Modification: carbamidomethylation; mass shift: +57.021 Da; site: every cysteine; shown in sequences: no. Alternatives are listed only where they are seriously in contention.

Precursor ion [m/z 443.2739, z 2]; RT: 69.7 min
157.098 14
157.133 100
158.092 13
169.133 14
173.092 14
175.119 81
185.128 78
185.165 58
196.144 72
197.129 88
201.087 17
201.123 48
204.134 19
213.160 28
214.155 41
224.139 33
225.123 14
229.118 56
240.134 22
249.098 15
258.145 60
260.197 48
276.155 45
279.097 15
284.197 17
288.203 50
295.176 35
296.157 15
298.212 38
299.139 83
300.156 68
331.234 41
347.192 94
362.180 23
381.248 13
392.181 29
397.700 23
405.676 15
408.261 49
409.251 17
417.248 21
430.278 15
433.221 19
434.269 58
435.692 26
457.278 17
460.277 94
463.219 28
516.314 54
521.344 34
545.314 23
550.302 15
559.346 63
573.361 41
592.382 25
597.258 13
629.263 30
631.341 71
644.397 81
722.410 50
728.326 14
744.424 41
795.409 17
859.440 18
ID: QLALLAEK
Certainty: 0.99
Modified residues: none | Mass error: +0.1 ppm | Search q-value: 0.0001 | Source protein: Sulfite reductase, putative (SPO2634, Q5LQ62) | Species: Ruegeria pomeroyi | Observed mass: 884.533 Da
Labelled peaks: 276.155 (y2 +EK), 347.192 (y3 +A), 460.277 (y4 +L), 573.361 (y5 +L), 644.397 (y6 +A), 258.145 (y2-H2O), 224.139 (b2-H2O), 225.123 (b2-NH3), 295.176 (b3-H2O), 296.157 (b3-NH3), 408.261 (b4-H2O), 521.344 (b5-H2O), 592.382 (b6-H2O), 722.410 (b7-NH3), 214.155 (a2), 434.269 (parent-H2O²⁺), 298.212 (int(LAL))
Probably co-isolated: AALDVLER (2+), giving 175.119 (y1), 417.248 (y3), 516.314 (y4), 631.341 (y5), 744.424 (y6)

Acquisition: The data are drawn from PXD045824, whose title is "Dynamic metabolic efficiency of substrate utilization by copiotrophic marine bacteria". Species in the dataset: Alteromonas macleodii and Ruegeria pomeroyi DSS-3. Conditions of this sample: strain: DSS-3; material: cells; medium: glucose + acetate. Protease used: trypsin. The instrument was Orbitrap Fusion.